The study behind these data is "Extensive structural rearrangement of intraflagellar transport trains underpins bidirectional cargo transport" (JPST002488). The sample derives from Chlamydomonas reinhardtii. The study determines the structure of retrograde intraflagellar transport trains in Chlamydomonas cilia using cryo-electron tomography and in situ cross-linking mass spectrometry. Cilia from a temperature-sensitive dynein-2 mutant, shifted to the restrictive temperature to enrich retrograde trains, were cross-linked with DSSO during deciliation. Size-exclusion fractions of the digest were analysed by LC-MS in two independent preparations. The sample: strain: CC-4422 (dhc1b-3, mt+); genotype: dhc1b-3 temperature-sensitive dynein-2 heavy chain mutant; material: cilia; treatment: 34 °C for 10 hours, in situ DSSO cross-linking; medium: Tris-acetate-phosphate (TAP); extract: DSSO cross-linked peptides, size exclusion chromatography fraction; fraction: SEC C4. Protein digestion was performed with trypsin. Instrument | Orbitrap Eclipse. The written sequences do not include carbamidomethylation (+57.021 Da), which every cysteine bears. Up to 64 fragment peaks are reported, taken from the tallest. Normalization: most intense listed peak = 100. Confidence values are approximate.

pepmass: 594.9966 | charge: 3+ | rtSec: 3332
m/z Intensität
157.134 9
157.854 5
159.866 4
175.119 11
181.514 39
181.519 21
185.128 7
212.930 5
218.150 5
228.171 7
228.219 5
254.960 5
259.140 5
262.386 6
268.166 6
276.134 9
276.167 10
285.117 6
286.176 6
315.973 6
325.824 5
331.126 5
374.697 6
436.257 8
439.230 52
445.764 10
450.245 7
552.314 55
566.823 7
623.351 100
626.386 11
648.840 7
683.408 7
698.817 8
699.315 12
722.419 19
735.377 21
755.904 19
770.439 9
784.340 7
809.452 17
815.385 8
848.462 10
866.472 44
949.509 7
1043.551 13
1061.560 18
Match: VKDLGIGSFGSVALYTR (almost certain, 99%)
Modified residues: none
Explained intensity: 60%
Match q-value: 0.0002
Protein's organism: Chlamydomonas reinhardtii
Marked peaks: y5 = 623.351; y4 = 552.314; y3 = 439.230; y8 = 866.472; y6 = 722.419; b11 = 1061.560; y7 = 809.452; b11-H2O = 1043.551; b6 = 626.386; y1 = 175.119; y8-H2O = 848.462; y2 = 276.167; int(AL-CO) = 157.134; b8 = 770.439; b2 = 228.171; b7 = 683.408; int(AL) = 185.128; y2-NH3 = 259.140